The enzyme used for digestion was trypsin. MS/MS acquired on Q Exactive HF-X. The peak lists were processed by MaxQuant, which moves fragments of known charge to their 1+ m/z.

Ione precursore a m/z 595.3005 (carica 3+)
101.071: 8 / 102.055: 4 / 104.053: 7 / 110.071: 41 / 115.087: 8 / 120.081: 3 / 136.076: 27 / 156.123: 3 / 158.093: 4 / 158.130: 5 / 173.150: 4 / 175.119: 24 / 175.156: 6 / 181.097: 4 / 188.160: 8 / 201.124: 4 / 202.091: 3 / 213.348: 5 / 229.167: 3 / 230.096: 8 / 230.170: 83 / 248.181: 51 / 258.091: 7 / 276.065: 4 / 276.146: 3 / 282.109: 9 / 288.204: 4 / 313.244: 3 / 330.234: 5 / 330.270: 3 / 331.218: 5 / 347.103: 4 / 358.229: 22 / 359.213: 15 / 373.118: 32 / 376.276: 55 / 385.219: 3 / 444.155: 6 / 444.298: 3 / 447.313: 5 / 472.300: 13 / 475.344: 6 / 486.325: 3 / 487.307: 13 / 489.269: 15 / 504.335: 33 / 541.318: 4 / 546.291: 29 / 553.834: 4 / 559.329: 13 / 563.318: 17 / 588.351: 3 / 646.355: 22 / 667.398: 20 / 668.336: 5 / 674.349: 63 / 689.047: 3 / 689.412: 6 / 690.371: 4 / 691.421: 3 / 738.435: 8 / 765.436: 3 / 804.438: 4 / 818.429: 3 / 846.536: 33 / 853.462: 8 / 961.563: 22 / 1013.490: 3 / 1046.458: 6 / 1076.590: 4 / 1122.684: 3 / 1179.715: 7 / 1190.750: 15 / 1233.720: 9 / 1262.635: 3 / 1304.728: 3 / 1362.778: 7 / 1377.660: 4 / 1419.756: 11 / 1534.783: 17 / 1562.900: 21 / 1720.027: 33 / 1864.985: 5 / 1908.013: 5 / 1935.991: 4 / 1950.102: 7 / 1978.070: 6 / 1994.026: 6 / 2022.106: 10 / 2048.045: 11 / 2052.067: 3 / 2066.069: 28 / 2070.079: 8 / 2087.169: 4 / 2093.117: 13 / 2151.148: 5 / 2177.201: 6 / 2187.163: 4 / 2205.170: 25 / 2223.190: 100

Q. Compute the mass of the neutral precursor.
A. The neutral mass is 1782.880 Da, from (m/z − 1.00728) × 3.

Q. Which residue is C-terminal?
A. K (lysine).

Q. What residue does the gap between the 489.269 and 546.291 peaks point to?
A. Subtraction gives 57.022, which matches the residue mass of glycine (G) (57.021).

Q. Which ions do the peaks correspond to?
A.
101.071,Q immonium
104.053,M immonium
136.076,Y immonium
230.170,whole tag
330.234,a1
347.103,C[Carbamidomethyl]DA internal
358.229,b1
373.118,PC[Carbamidomethyl]D internal
376.276,y1
444.155,PC[Carbamidomethyl]DA internal
486.325,y2-H2O
487.307,y2-NH3
489.269,b2
504.335,y2
546.291,b3
646.355,a4
667.398,y3
674.349,b4
738.435,y4
853.462,y5
1013.490,y6
1046.458,b7

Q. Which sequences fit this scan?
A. [TMT6plex]-QMGQPC[Carbamidomethyl]DAYQK[TMT6plex]
P(correct): 0.99

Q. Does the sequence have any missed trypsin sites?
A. None.

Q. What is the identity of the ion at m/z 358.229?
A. Ion: b1. m/z: 358.229. Corresponds to the first residue (Q), charge 1+.

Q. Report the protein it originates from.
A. Desmoplakin (DSP, P15924), residues 130 to 140.

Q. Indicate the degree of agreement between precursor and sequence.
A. -0.1 ppm, based on a calculated m/z of 595.3006.